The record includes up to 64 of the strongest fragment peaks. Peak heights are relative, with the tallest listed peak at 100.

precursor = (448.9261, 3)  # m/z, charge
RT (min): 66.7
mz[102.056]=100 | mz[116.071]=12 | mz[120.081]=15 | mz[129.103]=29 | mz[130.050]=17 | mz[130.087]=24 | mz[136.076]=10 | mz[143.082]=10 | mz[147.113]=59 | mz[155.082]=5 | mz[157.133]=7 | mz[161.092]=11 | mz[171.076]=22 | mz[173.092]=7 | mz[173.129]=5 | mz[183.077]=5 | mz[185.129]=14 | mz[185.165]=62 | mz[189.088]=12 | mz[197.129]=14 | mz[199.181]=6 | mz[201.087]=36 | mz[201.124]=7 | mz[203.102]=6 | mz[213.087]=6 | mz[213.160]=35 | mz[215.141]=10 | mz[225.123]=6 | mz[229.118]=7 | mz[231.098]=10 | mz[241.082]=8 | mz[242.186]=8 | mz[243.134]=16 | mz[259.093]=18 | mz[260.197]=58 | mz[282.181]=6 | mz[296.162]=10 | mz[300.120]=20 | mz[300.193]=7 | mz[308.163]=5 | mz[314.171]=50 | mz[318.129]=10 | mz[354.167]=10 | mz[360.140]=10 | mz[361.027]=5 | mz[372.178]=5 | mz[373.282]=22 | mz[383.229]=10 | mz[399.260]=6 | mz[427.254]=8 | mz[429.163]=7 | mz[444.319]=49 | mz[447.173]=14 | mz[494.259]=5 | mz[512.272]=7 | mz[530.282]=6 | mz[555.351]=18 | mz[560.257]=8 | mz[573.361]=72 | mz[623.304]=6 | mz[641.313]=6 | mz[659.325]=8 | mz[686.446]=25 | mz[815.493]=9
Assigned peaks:
| m/z | ion |
|---|---|
| 147.11 | y1 |
| 260.20 | y2 |
| 373.28 | y3 |
| 444.32 | y4 |
| 573.36 | y5 |
| 686.45 | y6 |
| 815.49 | y7 |
| 213.16 | b2 |
| 300.19 | b3 |
| 530.28 | b5 |
| 659.33 | b6 |
| 129.10 | y1-H2O |
| 130.09 | y1-NH3 |
| 242.19 | y2-H2O |
| 555.35 | y5-H2O |
| 282.18 | b3-H2O |
| 383.23 | b4-H2O |
| 512.27 | b5-H2O |
| 641.31 | b6-H2O |
| 185.17 | a2 |
| 157.13 | internal AL-CO |
| 161.09 | internal ST-CO |
| 171.08 | internal ST-H2O |
| 173.09 | internal EA-CO |
| 173.13 | internal LS-CO |
| 183.08 | internal EA-H2O |
| 185.13 | internal AL |
| 189.09 | internal ST |
| 201.09 | internal EA |
| 201.12 | internal LS |
| 203.10 | internal TE-CO |
| 213.09 | internal TE-H2O |
| 215.14 | internal EI-CO |
| 225.12 | internal EI-H2O |
| 231.10 | internal TE |
| 241.08 | internal EE-H2O |
| 243.13 | internal EI |
| 259.09 | internal EE |
| 296.16 | internal IEA-H2O |
| 300.12 | internal STE-H2O |
| 314.17 | internal IEA |
| 318.13 | internal STE |
| 354.17 | internal EEI-H2O |
| 360.14 | internal TEE |
| 372.18 | internal EEI |
| 427.25 | internal IEAL |
| 447.17 | internal STEE |
| 102.06 | immonium E |
Match: VLSTEEIEALLK
Assignment confidence: very high, 99%
Formula: C60H105N13O21
Calculated monoisotopic mass: 1343.7548 Da
Precursor error: +1.2 ppm
Cleavages seen: 9 of 11
Observed mass: 1343.756 Da
Order not fixed by the main ion series: V1-L2, T4-E5

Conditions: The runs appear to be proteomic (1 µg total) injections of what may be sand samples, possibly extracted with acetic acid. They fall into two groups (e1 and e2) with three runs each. The enzyme used for digestion was trypsin. Fragment ions were generated by HCD.